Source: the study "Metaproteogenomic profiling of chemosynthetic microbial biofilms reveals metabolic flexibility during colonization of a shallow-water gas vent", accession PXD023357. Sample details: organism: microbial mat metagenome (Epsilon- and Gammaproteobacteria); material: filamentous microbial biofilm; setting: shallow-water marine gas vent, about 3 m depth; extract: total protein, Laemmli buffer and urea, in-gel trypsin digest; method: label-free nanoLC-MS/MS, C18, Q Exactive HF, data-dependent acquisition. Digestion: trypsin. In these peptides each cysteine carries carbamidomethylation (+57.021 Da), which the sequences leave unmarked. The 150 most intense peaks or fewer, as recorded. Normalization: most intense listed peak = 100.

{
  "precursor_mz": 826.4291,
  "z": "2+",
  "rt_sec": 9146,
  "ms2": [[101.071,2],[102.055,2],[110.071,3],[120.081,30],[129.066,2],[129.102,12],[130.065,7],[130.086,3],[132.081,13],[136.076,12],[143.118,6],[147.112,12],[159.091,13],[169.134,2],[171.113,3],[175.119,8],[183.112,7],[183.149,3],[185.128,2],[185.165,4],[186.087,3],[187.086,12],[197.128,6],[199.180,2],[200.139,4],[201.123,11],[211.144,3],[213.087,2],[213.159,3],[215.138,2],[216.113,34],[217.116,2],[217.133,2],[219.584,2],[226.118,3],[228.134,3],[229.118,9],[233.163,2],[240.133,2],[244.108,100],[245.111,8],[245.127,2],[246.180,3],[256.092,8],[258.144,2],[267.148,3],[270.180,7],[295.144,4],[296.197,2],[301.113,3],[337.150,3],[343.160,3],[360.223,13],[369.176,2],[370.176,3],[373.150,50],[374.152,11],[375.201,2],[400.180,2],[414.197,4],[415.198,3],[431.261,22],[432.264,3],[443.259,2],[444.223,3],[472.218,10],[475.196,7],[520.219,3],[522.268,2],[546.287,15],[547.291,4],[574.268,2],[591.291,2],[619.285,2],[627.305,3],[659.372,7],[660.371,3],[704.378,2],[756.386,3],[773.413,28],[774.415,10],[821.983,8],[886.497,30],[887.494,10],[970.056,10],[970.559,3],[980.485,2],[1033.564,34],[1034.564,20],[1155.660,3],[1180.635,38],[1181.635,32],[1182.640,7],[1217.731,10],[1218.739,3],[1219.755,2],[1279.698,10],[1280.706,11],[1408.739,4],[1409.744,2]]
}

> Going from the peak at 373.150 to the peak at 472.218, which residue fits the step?
For a gap of 99.068, the match is valine (V), with residue mass 99.068.

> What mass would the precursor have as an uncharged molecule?
The expression (m/z − 1.00728) × 2 evaluates to 1650.844 Da.

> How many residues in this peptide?
A total of 14 residues.

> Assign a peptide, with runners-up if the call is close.
GWEVFFLNIDANVK
Assignment confidence: 0.99
Other possibilities: none in contention

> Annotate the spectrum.
102.055 immonium E | 120.081 immonium F | 129.102 y1-18 | 130.086 y1-17 | 147.112 y1 | 159.091 immonium W | 186.087 internal-AN | 200.139 internal-LN-28 | 201.123 internal-EV-28 | 216.113 a2 | 217.116 a2 M+1 | 228.134 internal-LN | 229.118 internal-EV | 244.108 b2 | 245.111 b2 M+1 | 246.180 y2 | 267.148 internal-FF-28 | 295.144 internal-FF | 301.113 internal-DAN | 343.160 internal-NID | 360.223 y3 | 373.150 b3 | 374.152 b3 M+1 | 375.201 internal-FLN | 400.180 internal-DANV | 414.197 internal-NIDA | 415.198 internal-WEV | 431.261 y4 | 432.264 y4 M+1 | 444.223 a4 | 472.218 b4 | 522.268 internal-FFLN | 546.287 y5 | 547.291 y5 M+1 | 591.291 a5 | 619.285 b5 | 659.372 y6 | 660.371 y6 M+1 | 756.386 y7-17 | 773.413 y7 | 774.415 y7 M+1 | 886.497 y8 | 887.494 y8 M+1 | 1033.564 y9 | 1034.564 y9 M+1 | 1180.635 y10 | 1181.635 y10 M+1 | 1182.640 y10 M+2 | 1279.698 y11 | 1280.706 y11 M+1 | 1408.739 y12 | 1409.744 y12 M+1

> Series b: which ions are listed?
b2, b3, b4 and b5.

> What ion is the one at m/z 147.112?
The peak at m/z 147.112 comes from y1, that is, the last residue (K), charge 1+.

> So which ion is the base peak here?
m/z 244.108 is b2: the first 2 residues (GW), charge 1+.